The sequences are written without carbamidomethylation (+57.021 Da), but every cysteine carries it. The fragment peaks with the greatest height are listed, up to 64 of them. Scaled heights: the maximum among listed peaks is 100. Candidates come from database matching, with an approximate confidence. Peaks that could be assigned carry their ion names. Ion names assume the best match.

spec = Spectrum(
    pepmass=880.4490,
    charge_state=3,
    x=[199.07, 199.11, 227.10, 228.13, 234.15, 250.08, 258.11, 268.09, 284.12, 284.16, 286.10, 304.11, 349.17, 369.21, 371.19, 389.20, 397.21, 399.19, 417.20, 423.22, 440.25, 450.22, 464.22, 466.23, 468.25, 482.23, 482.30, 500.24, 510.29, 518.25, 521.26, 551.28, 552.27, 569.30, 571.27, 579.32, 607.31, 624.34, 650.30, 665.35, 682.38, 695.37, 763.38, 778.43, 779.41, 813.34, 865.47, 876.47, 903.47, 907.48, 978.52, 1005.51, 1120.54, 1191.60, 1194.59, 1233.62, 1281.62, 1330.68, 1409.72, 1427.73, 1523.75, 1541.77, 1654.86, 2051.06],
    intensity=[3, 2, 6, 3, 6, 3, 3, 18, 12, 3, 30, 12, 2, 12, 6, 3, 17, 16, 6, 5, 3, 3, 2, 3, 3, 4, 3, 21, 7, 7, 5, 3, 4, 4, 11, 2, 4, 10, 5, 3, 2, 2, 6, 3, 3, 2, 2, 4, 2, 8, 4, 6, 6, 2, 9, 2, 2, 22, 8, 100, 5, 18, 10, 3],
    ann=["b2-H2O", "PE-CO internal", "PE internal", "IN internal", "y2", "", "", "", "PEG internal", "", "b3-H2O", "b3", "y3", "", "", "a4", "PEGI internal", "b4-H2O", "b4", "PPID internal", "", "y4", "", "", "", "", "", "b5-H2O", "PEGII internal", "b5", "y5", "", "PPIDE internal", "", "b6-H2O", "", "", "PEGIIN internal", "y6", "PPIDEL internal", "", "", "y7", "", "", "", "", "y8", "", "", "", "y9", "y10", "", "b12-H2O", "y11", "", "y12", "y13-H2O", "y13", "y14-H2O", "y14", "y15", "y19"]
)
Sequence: [+42.0106]-SSSITAPEGIINPPIDELLEATDSK [confident, 99%]
Precursor mass error: +1.0 ppm; Intensity explained: 78%; Backbone bonds with an ion: 18 of 24; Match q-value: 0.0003; Species: Streptomyces rimosus; Neutral mass: 2638.325 Da

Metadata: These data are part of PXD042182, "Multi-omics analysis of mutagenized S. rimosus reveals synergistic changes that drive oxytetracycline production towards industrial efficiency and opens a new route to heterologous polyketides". This one is from Streptomyces rimosus subsp. rimosus. Enzyme: trypsin. Instrument | Q Exactive HF. Note that fragments of known charge are reported as if singly charged.